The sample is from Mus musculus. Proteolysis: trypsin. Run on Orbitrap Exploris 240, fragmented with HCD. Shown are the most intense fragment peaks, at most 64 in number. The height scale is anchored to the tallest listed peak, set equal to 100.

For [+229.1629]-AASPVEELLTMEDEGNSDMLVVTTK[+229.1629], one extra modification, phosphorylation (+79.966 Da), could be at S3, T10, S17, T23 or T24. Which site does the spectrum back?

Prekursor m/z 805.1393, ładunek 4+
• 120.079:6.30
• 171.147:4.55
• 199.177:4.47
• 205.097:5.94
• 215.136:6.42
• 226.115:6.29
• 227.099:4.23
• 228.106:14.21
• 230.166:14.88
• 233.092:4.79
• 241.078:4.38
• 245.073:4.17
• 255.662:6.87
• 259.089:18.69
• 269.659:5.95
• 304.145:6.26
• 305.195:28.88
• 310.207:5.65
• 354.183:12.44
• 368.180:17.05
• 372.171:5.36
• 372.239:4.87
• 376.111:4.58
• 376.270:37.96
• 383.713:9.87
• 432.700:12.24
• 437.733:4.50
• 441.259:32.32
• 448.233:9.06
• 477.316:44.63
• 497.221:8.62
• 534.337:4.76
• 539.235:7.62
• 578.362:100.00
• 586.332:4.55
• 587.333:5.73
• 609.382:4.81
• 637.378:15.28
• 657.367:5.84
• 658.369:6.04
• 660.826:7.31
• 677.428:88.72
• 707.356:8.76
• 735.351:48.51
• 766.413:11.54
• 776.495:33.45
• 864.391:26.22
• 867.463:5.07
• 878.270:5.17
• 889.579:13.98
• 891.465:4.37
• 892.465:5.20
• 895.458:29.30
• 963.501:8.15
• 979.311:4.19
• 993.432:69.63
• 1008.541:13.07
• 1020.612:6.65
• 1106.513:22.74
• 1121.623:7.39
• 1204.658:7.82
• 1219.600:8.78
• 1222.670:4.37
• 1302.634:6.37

The assignment to S3 agrees with b5 at 735.351, b6 at 864.391 and b7 at 993.432, while the assignment to T10 does not. b5 at 735.351, b6 at 864.391 and b7 at 993.432 can be explained by S3 but not by S17. The modification must be on S3, not on T23, to fit y3 at 578.362, y4 at 677.428 and b7 at 993.432. site: S3 | peptide: [+229.1629]-AAS[+79.9663]PVEELLTMEDEGNSDMLVVTTK[+229.1629].

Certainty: high, 99%
Matched peaks: y1 at 376.27, y2 at 477.32, y3 at 578.36, y4 at 677.43, y5 at 776.50, y6 at 889.58, y7 at 1020.61, y9 at 1222.67, b2 at 372.24, b3 at 539.24, b5 at 735.35, b6 at 864.39, b7 at 993.43, b8 at 1106.51, b9 at 1219.60, y9-18 at 1204.66, b3-98 at 441.26, b5-98 at 637.38, b6-98 at 766.41, b7-98 at 895.46, b8-98 at 1008.54, b9-98 at 1121.62, b10-18 at 1302.63, a5 at 707.36, internal TM-28 at 205.10, internal LT at 215.14, internal TM at 233.09, internal EE-18 at 241.08, internal ED at 245.07, internal EE at 259.09, internal EEL at 372.17, internal MED at 376.11, tag ion at 230.17